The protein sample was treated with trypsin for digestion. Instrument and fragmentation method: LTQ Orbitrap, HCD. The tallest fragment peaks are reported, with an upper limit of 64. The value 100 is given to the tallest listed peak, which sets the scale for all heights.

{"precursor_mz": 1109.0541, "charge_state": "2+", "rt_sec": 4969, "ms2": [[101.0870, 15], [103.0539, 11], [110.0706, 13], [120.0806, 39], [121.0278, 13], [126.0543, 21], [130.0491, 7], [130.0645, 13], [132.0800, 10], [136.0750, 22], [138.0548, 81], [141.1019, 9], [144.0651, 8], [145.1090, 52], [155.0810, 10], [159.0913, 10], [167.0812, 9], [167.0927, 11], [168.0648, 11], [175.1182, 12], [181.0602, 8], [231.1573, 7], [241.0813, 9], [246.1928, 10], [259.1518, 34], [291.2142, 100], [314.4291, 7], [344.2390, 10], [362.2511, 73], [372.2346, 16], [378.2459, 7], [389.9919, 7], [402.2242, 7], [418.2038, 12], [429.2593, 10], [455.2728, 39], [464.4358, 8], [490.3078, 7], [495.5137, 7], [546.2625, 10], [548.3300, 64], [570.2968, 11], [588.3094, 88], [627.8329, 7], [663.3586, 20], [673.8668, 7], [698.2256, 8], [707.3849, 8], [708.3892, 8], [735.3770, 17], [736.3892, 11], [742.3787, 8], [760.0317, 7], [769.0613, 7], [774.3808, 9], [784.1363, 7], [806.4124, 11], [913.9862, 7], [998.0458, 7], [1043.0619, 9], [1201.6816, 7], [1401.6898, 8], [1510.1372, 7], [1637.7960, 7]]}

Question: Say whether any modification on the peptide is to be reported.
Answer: Yes, specifically an iTRAQ 4-plex tag on the N-terminus and an iTRAQ 4-plex tag on K16.

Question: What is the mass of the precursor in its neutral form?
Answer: The neutral mass is 2216.094 Da, from (m/z − 1.00728) × 2.

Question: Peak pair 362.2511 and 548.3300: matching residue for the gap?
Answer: Here the gap is 186.0789, a match for tryptophan (W) with its residue mass of 186.0793.

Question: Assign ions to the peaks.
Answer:
mz,ion
291.2142,y1 +K[+144.1021]
362.2511,y2 +A
548.3300,y3 +W
663.3586,y4 +D
259.1518,b1 +[+144.1021]-N
372.2346,b2 +L
588.3094,b4 +TD
735.3770,b5 +F
806.4124,b6 +A
774.3808,y5-NH3
455.2728,b3-H2O
570.2968,b4-H2O
231.1573,a1
344.2390,a2
707.3849,a5
120.0806,imm F
136.0750,imm Y
159.0913,imm W
145.1090,whole tag

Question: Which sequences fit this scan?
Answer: [+144.1021]-NLTDFAEQYSIQDWAK[+144.1021] [99%]

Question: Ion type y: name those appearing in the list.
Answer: y1, y2, y3 and y4.